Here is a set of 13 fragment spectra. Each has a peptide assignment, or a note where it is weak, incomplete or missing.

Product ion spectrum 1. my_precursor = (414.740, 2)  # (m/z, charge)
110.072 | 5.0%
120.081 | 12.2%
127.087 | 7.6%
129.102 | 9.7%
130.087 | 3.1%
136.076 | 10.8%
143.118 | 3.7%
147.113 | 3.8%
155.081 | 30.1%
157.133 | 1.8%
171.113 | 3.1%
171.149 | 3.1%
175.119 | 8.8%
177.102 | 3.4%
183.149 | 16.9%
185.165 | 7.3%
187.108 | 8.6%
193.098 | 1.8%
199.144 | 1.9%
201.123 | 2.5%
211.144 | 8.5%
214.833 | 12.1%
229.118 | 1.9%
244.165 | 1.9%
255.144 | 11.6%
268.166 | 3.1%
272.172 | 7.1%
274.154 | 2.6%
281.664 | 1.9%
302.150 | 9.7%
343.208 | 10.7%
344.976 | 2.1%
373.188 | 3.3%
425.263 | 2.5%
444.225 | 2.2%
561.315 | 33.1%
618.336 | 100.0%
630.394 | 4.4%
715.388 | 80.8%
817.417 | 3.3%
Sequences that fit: {"LPGFAAPR": "99%"}
Labelled peaks:
110.072 | 5.0% [?]
120.081 | 12.2% [imm. F]
127.087 | 7.6% [internal PG-CO]
129.102 | 9.7% [?]
130.087 | 3.1% [?]
136.076 | 10.8% [?]
143.118 | 3.7% [?]
147.113 | 3.8% [?]
155.081 | 30.1% [internal PG]
157.133 | 1.8% [?]
171.113 | 3.1% [?]
171.149 | 3.1% [?]
175.119 | 8.8% [y1]
177.102 | 3.4% [?]
183.149 | 16.9% [a2]
185.165 | 7.3% [?]
187.108 | 8.6% [?]
193.098 | 1.8% [?]
199.144 | 1.9% [?]
201.123 | 2.5% [?]
211.144 | 8.5% [b2]
214.833 | 12.1% [?]
229.118 | 1.9% [?]
244.165 | 1.9% [?]
255.144 | 11.6% [y2-NH3]
268.166 | 3.1% [b3]
272.172 | 7.1% [y2]
274.154 | 2.6% [?]
281.664 | 1.9% [?]
302.150 | 9.7% [internal PGF]
343.208 | 10.7% [y3]
344.976 | 2.1% [?]
373.188 | 3.3% [internal PGFA]
425.263 | 2.5% [?]
444.225 | 2.2% [internal PGFAA]
561.315 | 33.1% [y5]
618.336 | 100.0% [y6]
630.394 | 4.4% [?]
715.388 | 80.8% [y7]
817.417 | 3.3% [?]

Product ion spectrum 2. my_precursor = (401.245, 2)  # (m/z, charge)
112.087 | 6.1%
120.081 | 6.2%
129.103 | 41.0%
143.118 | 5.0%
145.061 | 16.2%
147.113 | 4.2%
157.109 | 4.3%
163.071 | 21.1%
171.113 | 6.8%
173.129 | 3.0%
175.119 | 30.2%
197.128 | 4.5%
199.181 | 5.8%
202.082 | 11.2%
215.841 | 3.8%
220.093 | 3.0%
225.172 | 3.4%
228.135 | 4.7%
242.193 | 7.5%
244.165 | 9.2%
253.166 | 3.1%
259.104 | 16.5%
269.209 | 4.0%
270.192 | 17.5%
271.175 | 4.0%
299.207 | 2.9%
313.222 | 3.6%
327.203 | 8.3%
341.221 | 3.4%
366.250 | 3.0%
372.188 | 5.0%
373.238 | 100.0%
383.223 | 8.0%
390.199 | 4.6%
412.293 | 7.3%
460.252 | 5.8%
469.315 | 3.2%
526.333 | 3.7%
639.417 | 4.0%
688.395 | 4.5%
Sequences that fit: {"LKAVLGGSG": "80%"}
Labelled peaks:
112.087 | 6.1% [?]
120.081 | 6.2% [?]
129.103 | 41.0% [?]
143.118 | 5.0% [?]
145.061 | 16.2% [y2-H2O]
147.113 | 4.2% [?]
157.109 | 4.3% [?]
163.071 | 21.1% [y2]
171.113 | 6.8% [?]
173.129 | 3.0% [?]
175.119 | 30.2% [?]
197.128 | 4.5% [?]
199.181 | 5.8% [?]
202.082 | 11.2% [y3-H2O]
215.841 | 3.8% [?]
220.093 | 3.0% [y3]
225.172 | 3.4% [?]
228.135 | 4.7% [internal LGG]
242.193 | 7.5% [?]
244.165 | 9.2% [?]
253.166 | 3.1% [?]
259.104 | 16.5% [y4-H2O]
269.209 | 4.0% [?]
270.192 | 17.5% [?]
271.175 | 4.0% [?]
299.207 | 2.9% [internal KAV]
313.222 | 3.6% [b3]
327.203 | 8.3% [internal VLGG]
341.221 | 3.4% [internal AVLG]
366.250 | 3.0% [?]
372.188 | 5.0% [y5-H2O]
373.238 | 100.0% [?]
383.223 | 8.0% [?]
390.199 | 4.6% [y5]
412.293 | 7.3% [b4]
460.252 | 5.8% [?]
469.315 | 3.2% [?]
526.333 | 3.7% [?]
639.417 | 4.0% [b7]
688.395 | 4.5% [y8]

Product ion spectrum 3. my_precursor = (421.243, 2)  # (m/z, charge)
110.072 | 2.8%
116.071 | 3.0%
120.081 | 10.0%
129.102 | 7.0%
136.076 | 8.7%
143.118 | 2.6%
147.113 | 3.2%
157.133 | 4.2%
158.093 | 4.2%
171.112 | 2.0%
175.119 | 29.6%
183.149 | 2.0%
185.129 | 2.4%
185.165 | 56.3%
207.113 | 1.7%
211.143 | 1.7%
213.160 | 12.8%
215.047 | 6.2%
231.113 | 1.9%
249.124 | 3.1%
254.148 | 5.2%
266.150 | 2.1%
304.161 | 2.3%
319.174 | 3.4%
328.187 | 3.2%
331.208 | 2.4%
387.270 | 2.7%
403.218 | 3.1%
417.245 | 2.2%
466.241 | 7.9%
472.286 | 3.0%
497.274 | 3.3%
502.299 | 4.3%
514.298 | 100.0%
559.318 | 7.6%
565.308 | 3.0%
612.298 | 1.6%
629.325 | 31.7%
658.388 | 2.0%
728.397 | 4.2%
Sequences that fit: {"LVDPLER": "99%"}
Labelled peaks:
110.072 | 2.8% [?]
116.071 | 3.0% [?]
120.081 | 10.0% [?]
129.102 | 7.0% [?]
136.076 | 8.7% [?]
143.118 | 2.6% [?]
147.113 | 3.2% [?]
157.133 | 4.2% [?]
158.093 | 4.2% [y1-NH3]
171.112 | 2.0% [?]
175.119 | 29.6% [y1]
183.149 | 2.0% [internal PL-CO]
185.129 | 2.4% [?]
185.165 | 56.3% [a2]
207.113 | 1.7% [?]
211.143 | 1.7% [internal PL]
213.160 | 12.8% [b2]
215.047 | 6.2% [?]
231.113 | 1.9% [?]
249.124 | 3.1% [?]
254.148 | 5.2% [?]
266.150 | 2.1% [?]
304.161 | 2.3% [y2]
319.174 | 3.4% [?]
328.187 | 3.2% [b3]
331.208 | 2.4% [?]
387.270 | 2.7% [?]
403.218 | 3.1% [?]
417.245 | 2.2% [y3]
466.241 | 7.9% [?]
472.286 | 3.0% [?]
497.274 | 3.3% [y4-NH3]
502.299 | 4.3% [?]
514.298 | 100.0% [y4]
559.318 | 7.6% [?]
565.308 | 3.0% [?]
612.298 | 1.6% [y5-NH3]
629.325 | 31.7% [y5]
658.388 | 2.0% [?]
728.397 | 4.2% [y6]

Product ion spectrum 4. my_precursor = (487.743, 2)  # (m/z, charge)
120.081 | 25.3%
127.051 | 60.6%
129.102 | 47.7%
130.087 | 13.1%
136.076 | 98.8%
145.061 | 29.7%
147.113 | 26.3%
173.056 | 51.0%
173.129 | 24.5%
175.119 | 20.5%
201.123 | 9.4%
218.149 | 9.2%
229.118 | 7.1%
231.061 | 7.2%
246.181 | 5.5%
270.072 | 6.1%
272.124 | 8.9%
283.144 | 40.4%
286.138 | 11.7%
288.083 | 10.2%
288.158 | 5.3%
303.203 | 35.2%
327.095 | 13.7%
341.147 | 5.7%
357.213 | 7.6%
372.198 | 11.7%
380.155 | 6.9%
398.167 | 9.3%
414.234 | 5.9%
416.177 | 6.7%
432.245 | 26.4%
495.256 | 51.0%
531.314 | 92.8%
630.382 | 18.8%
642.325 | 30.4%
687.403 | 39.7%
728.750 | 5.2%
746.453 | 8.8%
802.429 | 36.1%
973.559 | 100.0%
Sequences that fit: {"GDDGVVEGVK": "99%"}
Labelled peaks:
120.081 | 25.3% [?]
127.051 | 60.6% [?]
129.102 | 47.7% [y1-H2O]
130.087 | 13.1% [y1-NH3]
136.076 | 98.8% [?]
145.061 | 29.7% [a2]
147.113 | 26.3% [y1]
173.056 | 51.0% [b2]
173.129 | 24.5% [?]
175.119 | 20.5% [?]
201.123 | 9.4% [?]
218.149 | 9.2% [?]
229.118 | 7.1% [?]
231.061 | 7.2% [?]
246.181 | 5.5% [y2]
270.072 | 6.1% [b3-H2O]
272.124 | 8.9% [internal DGV]
283.144 | 40.4% [?]
286.138 | 11.7% [internal VEG]
288.083 | 10.2% [b3]
288.158 | 5.3% [?]
303.203 | 35.2% [y3]
327.095 | 13.7% [b4-H2O]
341.147 | 5.7% [?]
357.213 | 7.6% [?]
372.198 | 11.7% [?]
380.155 | 6.9% [?]
398.167 | 9.3% [?]
414.234 | 5.9% [y4-H2O]
416.177 | 6.7% [?]
432.245 | 26.4% [y4]
495.256 | 51.0% [?]
531.314 | 92.8% [y5]
630.382 | 18.8% [y6]
642.325 | 30.4% [?]
687.403 | 39.7% [y7]
728.750 | 5.2% [?]
746.453 | 8.8% [?]
802.429 | 36.1% [y8]
973.559 | 100.0% [?]

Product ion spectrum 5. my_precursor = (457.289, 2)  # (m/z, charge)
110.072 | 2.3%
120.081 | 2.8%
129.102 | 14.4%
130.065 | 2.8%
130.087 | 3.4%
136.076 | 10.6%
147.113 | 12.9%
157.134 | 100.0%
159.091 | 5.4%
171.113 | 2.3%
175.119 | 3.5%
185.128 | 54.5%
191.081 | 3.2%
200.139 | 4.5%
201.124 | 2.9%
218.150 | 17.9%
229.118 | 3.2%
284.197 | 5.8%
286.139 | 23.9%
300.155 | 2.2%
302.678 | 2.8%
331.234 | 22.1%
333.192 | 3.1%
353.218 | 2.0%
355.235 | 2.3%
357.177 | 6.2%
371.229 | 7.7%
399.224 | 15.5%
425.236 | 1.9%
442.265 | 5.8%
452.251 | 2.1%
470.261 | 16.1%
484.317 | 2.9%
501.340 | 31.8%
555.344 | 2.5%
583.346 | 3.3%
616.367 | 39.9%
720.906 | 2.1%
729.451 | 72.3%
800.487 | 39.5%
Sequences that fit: {"LALDGLLAK": "99%"}
Labelled peaks:
110.072 | 2.3% [?]
120.081 | 2.8% [?]
129.102 | 14.4% [y1-H2O]
130.065 | 2.8% [?]
130.087 | 3.4% [y1-NH3]
136.076 | 10.6% [?]
147.113 | 12.9% [y1]
157.134 | 100.0% [a2]
159.091 | 5.4% [?]
171.113 | 2.3% [internal GL]
175.119 | 3.5% [?]
185.128 | 54.5% [b2]
191.081 | 3.2% [?]
200.139 | 4.5% [y2-H2O]
201.124 | 2.9% [y2-NH3]
218.150 | 17.9% [y2]
229.118 | 3.2% [internal LD]
284.197 | 5.8% [internal GLL]
286.139 | 23.9% [internal LDG]
300.155 | 2.2% [internal ALD]
302.678 | 2.8% [?]
331.234 | 22.1% [y3]
333.192 | 3.1% [?]
353.218 | 2.0% [?]
355.235 | 2.3% [internal GLLA]
357.177 | 6.2% [internal ALDG]
371.229 | 7.7% [?]
399.224 | 15.5% [internal LDGL]
425.236 | 1.9% [?]
442.265 | 5.8% [a5]
452.251 | 2.1% [b5-H2O]
470.261 | 16.1% [b5]
484.317 | 2.9% [y5-NH3]
501.340 | 31.8% [y5]
555.344 | 2.5% [?]
583.346 | 3.3% [b6]
616.367 | 39.9% [y6]
720.906 | 2.1% [?]
729.451 | 72.3% [y7]
800.487 | 39.5% [y8]

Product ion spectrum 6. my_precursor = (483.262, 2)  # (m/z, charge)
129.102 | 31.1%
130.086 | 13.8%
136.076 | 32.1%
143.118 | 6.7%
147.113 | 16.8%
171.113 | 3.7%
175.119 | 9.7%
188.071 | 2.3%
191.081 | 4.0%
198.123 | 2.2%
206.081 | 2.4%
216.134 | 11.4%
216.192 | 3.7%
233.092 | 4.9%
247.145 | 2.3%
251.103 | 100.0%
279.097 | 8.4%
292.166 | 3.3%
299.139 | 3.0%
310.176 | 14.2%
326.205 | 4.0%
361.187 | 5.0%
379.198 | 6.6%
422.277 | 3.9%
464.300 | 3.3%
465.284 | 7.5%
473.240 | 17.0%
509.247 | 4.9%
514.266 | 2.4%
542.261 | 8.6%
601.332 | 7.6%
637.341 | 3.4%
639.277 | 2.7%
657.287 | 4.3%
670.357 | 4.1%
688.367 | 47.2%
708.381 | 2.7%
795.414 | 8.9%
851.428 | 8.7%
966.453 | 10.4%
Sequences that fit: {"GLSAKNYGR": "85%"}
Labelled peaks:
129.102 | 31.1% [?]
130.086 | 13.8% [?]
136.076 | 32.1% [imm. Y]
143.118 | 6.7% [a2]
147.113 | 16.8% [?]
171.113 | 3.7% [b2]
175.119 | 9.7% [y1]
188.071 | 2.3% [?]
191.081 | 4.0% [?]
198.123 | 2.2% [?]
206.081 | 2.4% [?]
216.134 | 11.4% [?]
216.192 | 3.7% [?]
233.092 | 4.9% [?]
247.145 | 2.3% [?]
251.103 | 100.0% [?]
279.097 | 8.4% [?]
292.166 | 3.3% [?]
299.139 | 3.0% [?]
310.176 | 14.2% [?]
326.205 | 4.0% [?]
361.187 | 5.0% [?]
379.198 | 6.6% [?]
422.277 | 3.9% [?]
464.300 | 3.3% [?]
465.284 | 7.5% [?]
473.240 | 17.0% [?]
509.247 | 4.9% [y4]
514.266 | 2.4% [?]
542.261 | 8.6% [?]
601.332 | 7.6% [?]
637.341 | 3.4% [y5]
639.277 | 2.7% [?]
657.287 | 4.3% [?]
670.357 | 4.1% [?]
688.367 | 47.2% [?]
708.381 | 2.7% [y6]
795.414 | 8.9% [y7]
851.428 | 8.7% [?]
966.453 | 10.4% [?]

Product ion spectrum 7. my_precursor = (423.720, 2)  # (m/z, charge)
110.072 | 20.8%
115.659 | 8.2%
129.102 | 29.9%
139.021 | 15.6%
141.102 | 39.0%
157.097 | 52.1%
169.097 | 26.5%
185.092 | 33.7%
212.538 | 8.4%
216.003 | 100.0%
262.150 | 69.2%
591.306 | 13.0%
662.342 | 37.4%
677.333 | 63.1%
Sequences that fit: not identified

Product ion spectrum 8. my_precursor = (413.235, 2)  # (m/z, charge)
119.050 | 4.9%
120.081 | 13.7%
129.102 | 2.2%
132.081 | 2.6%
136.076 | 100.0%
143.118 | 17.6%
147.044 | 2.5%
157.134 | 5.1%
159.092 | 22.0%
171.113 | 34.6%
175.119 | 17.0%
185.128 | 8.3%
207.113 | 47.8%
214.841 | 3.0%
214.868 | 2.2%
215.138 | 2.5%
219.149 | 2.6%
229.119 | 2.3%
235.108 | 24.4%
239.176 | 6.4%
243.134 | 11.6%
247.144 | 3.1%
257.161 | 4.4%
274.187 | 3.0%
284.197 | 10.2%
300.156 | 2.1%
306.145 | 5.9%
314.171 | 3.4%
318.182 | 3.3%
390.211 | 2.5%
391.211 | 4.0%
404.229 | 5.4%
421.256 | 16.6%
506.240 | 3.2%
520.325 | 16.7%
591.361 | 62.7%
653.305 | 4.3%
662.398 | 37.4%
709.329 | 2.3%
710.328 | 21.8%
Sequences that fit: {"YAAVFVR": "99%"}
Labelled peaks:
119.050 | 4.9% [?]
120.081 | 13.7% [imm. F]
129.102 | 2.2% [?]
132.081 | 2.6% [?]
136.076 | 100.0% [imm. Y]
143.118 | 17.6% [internal AV-CO]
147.044 | 2.5% [?]
157.134 | 5.1% [?]
159.092 | 22.0% [?]
171.113 | 34.6% [internal AV]
175.119 | 17.0% [y1]
185.128 | 8.3% [?]
207.113 | 47.8% [a2]
214.841 | 3.0% [?]
214.868 | 2.2% [?]
215.138 | 2.5% [?]
219.149 | 2.6% [internal VF-CO]
229.119 | 2.3% [?]
235.108 | 24.4% [b2]
239.176 | 6.4% [?]
243.134 | 11.6% [?]
247.144 | 3.1% [internal VF]
257.161 | 4.4% [y2-NH3]
274.187 | 3.0% [y2]
284.197 | 10.2% [?]
300.156 | 2.1% [?]
306.145 | 5.9% [b3]
314.171 | 3.4% [?]
318.182 | 3.3% [internal AVF]
390.211 | 2.5% [?]
391.211 | 4.0% [?]
404.229 | 5.4% [precursor-H2O²⁺]
421.256 | 16.6% [y3]
506.240 | 3.2% [?]
520.325 | 16.7% [y4]
591.361 | 62.7% [y5]
653.305 | 4.3% [?]
662.398 | 37.4% [y6]
709.329 | 2.3% [?]
710.328 | 21.8% [?]

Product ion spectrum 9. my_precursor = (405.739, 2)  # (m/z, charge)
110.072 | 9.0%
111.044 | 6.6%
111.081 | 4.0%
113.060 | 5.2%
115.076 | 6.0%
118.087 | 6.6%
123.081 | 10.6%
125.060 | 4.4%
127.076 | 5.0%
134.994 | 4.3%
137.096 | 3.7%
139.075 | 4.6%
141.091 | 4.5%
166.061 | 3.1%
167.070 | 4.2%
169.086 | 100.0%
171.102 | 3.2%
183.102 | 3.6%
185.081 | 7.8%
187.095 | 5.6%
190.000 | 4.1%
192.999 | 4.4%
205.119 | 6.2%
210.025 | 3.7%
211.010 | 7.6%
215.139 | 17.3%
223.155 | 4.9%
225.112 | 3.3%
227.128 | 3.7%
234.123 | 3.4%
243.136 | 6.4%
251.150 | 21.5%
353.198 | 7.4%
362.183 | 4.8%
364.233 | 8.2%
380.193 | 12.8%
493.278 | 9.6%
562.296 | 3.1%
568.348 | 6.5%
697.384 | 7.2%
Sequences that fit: {"LELHLSV": "95%"}
Labelled peaks:
110.072 | 9.0% [imm. H]
111.044 | 6.6% [?]
111.081 | 4.0% [?]
113.060 | 5.2% [?]
115.076 | 6.0% [?]
118.087 | 6.6% [y1]
123.081 | 10.6% [?]
125.060 | 4.4% [?]
127.076 | 5.0% [?]
134.994 | 4.3% [?]
137.096 | 3.7% [?]
139.075 | 4.6% [?]
141.091 | 4.5% [?]
166.061 | 3.1% [?]
167.070 | 4.2% [?]
169.086 | 100.0% [?]
171.102 | 3.2% [?]
183.102 | 3.6% [?]
185.081 | 7.8% [?]
187.095 | 5.6% [?]
190.000 | 4.1% [?]
192.999 | 4.4% [?]
205.119 | 6.2% [y2]
210.025 | 3.7% [?]
211.010 | 7.6% [?]
215.139 | 17.3% [a2]
223.155 | 4.9% [?]
225.112 | 3.3% [?]
227.128 | 3.7% [?]
234.123 | 3.4% [?]
243.136 | 6.4% [b2]
251.150 | 21.5% [?]
353.198 | 7.4% [?]
362.183 | 4.8% [?]
364.233 | 8.2% [?]
380.193 | 12.8% [?]
493.278 | 9.6% [b4]
562.296 | 3.1% [?]
568.348 | 6.5% [y5]
697.384 | 7.2% [y6]

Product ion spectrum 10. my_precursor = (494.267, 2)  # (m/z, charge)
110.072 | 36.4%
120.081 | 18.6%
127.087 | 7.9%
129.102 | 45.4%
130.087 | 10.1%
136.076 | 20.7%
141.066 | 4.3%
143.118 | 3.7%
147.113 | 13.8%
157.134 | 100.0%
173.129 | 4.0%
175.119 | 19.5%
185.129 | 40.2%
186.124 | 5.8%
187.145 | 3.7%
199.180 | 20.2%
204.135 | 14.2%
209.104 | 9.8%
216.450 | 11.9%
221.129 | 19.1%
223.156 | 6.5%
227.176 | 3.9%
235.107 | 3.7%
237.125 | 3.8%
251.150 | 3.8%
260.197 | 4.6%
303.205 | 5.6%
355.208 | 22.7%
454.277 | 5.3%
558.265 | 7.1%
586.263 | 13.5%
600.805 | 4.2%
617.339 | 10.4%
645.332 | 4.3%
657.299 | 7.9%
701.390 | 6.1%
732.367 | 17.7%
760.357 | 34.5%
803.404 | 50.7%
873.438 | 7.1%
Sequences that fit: {"ALADYVHAK": "99%"}
Labelled peaks:
110.072 | 36.4% [imm. H]
120.081 | 18.6% [?]
127.087 | 7.9% [?]
129.102 | 45.4% [y1-H2O]
130.087 | 10.1% [y1-NH3]
136.076 | 20.7% [imm. Y]
141.066 | 4.3% [?]
143.118 | 3.7% [?]
147.113 | 13.8% [y1]
157.134 | 100.0% [a2]
173.129 | 4.0% [?]
175.119 | 19.5% [?]
185.129 | 40.2% [b2]
186.124 | 5.8% [?]
187.145 | 3.7% [?]
199.180 | 20.2% [?]
204.135 | 14.2% [?]
209.104 | 9.8% [internal HA]
216.450 | 11.9% [?]
221.129 | 19.1% [?]
223.156 | 6.5% [?]
227.176 | 3.9% [?]
235.107 | 3.7% [?]
237.125 | 3.8% [?]
251.150 | 3.8% [?]
260.197 | 4.6% [?]
303.205 | 5.6% [?]
355.208 | 22.7% [y3]
454.277 | 5.3% [y4]
558.265 | 7.1% [?]
586.263 | 13.5% [?]
600.805 | 4.2% [?]
617.339 | 10.4% [y5]
645.332 | 4.3% [?]
657.299 | 7.9% [?]
701.390 | 6.1% [?]
732.367 | 17.7% [y6]
760.357 | 34.5% [?]
803.404 | 50.7% [y7]
873.438 | 7.1% [?]

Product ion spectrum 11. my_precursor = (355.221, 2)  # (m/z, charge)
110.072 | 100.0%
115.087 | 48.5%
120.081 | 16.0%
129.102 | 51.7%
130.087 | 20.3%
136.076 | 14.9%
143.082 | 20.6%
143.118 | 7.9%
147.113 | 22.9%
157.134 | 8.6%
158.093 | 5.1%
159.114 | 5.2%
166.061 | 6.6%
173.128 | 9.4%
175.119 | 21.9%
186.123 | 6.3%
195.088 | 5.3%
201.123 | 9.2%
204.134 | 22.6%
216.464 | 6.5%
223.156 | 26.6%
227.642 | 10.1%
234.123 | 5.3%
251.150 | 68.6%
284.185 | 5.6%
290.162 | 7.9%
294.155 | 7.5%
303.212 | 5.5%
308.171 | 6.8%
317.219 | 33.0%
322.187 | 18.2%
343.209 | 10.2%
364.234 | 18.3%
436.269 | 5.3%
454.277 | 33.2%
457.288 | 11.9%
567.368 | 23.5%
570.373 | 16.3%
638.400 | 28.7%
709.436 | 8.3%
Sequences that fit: {"AALHLGK": "99%"}
Labelled peaks:
110.072 | 100.0% [imm. H]
115.087 | 48.5% [a2]
120.081 | 16.0% [?]
129.102 | 51.7% [y1-H2O]
130.087 | 20.3% [y1-NH3]
136.076 | 14.9% [?]
143.082 | 20.6% [b2]
143.118 | 7.9% [?]
147.113 | 22.9% [y1]
157.134 | 8.6% [?]
158.093 | 5.1% [?]
159.114 | 5.2% [?]
166.061 | 6.6% [?]
173.128 | 9.4% [?]
175.119 | 21.9% [?]
186.123 | 6.3% [y2-H2O]
195.088 | 5.3% [?]
201.123 | 9.2% [?]
204.134 | 22.6% [y2]
216.464 | 6.5% [?]
223.156 | 26.6% [internal LH-CO]
227.642 | 10.1% [y4²⁺]
234.123 | 5.3% [?]
251.150 | 68.6% [internal LH]
284.185 | 5.6% [y5²⁺]
290.162 | 7.9% [?]
294.155 | 7.5% [?]
303.212 | 5.5% [?]
308.171 | 6.8% [internal HLG]
317.219 | 33.0% [y3]
322.187 | 18.2% [internal ALH]
343.209 | 10.2% [?]
364.234 | 18.3% [internal LHL]
436.269 | 5.3% [y4-H2O]
454.277 | 33.2% [y4]
457.288 | 11.9% [?]
567.368 | 23.5% [?]
570.373 | 16.3% [?]
638.400 | 28.7% [y6]
709.436 | 8.3% [precursor]

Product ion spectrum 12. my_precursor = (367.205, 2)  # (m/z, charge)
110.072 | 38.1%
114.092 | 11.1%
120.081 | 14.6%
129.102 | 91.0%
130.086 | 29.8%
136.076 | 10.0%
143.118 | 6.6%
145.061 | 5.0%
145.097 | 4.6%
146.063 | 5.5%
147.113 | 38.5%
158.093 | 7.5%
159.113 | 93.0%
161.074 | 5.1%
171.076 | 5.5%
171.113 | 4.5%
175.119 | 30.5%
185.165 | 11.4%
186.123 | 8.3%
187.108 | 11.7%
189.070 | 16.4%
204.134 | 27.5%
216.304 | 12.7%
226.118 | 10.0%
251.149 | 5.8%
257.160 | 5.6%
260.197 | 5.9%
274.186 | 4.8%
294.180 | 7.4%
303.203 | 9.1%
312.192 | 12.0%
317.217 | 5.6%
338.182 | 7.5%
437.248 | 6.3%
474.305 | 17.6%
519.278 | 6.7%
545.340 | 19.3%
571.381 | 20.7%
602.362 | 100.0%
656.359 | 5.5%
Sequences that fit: {"MGASLVR": "95%"}
Labelled peaks:
110.072 | 38.1% [?]
114.092 | 11.1% [?]
120.081 | 14.6% [?]
129.102 | 91.0% [?]
130.086 | 29.8% [?]
136.076 | 10.0% [?]
143.118 | 6.6% [?]
145.061 | 5.0% [?]
145.097 | 4.6% [?]
146.063 | 5.5% [?]
147.113 | 38.5% [?]
158.093 | 7.5% [y1-NH3]
159.113 | 93.0% [?]
161.074 | 5.1% [a2]
171.076 | 5.5% [?]
171.113 | 4.5% [?]
175.119 | 30.5% [y1]
185.165 | 11.4% [?]
186.123 | 8.3% [?]
187.108 | 11.7% [?]
189.070 | 16.4% [b2]
204.134 | 27.5% [?]
216.304 | 12.7% [?]
226.118 | 10.0% [?]
251.149 | 5.8% [?]
257.160 | 5.6% [y2-NH3]
260.197 | 5.9% [?]
274.186 | 4.8% [y2]
294.180 | 7.4% [?]
303.203 | 9.1% [?]
312.192 | 12.0% [?]
317.217 | 5.6% [?]
338.182 | 7.5% [?]
437.248 | 6.3% [?]
474.305 | 17.6% [y4]
519.278 | 6.7% [?]
545.340 | 19.3% [y5]
571.381 | 20.7% [?]
602.362 | 100.0% [y6]
656.359 | 5.5% [?]

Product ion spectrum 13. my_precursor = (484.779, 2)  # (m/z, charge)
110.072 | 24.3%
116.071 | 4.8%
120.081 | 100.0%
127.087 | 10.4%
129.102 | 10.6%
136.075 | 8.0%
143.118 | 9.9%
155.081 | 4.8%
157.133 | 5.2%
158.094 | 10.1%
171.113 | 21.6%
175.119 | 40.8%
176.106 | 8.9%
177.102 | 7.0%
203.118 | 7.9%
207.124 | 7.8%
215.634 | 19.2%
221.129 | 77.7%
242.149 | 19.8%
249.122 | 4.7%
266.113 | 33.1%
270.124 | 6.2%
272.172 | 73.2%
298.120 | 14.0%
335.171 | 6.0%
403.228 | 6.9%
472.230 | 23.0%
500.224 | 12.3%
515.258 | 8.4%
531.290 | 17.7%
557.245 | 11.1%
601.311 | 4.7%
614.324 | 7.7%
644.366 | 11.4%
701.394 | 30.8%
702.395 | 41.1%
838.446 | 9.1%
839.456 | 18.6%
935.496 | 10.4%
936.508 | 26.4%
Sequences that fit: {"VAALVGADPR": "99%"}
Labelled peaks:
110.072 | 24.3% [?]
116.071 | 4.8% [?]
120.081 | 100.0% [?]
127.087 | 10.4% [?]
129.102 | 10.6% [?]
136.075 | 8.0% [?]
143.118 | 9.9% [a2]
155.081 | 4.8% [?]
157.133 | 5.2% [?]
158.094 | 10.1% [y1-NH3]
171.113 | 21.6% [b2]
175.119 | 40.8% [y1]
176.106 | 8.9% [?]
177.102 | 7.0% [?]
203.118 | 7.9% [?]
207.124 | 7.8% [?]
215.634 | 19.2% [?]
221.129 | 77.7% [?]
242.149 | 19.8% [b3]
249.122 | 4.7% [?]
266.113 | 33.1% [?]
270.124 | 6.2% [?]
272.172 | 73.2% [y2]
298.120 | 14.0% [?]
335.171 | 6.0% [?]
403.228 | 6.9% [?]
472.230 | 23.0% [?]
500.224 | 12.3% [?]
515.258 | 8.4% [y5]
531.290 | 17.7% [?]
557.245 | 11.1% [?]
601.311 | 4.7% [?]
614.324 | 7.7% [y6]
644.366 | 11.4% [?]
701.394 | 30.8% [?]
702.395 | 41.1% [?]
838.446 | 9.1% [?]
839.456 | 18.6% [?]
935.496 | 10.4% [?]
936.508 | 26.4% [?]

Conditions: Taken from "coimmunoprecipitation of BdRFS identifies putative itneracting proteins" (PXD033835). The biological material was derived from Brachypodium distachyon. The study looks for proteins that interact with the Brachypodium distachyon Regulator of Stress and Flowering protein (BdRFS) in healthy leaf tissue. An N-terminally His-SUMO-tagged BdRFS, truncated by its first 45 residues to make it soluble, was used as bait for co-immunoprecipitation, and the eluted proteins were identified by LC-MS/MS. Sample conditions: material: leaf; health: healthy; extract: co-immunoprecipitation eluate, in-gel trypsin digest. Enzyme: trypsin. Data acquired on Q Exactive HF. The software merged each recognised isotope cluster into one peak at charge 1.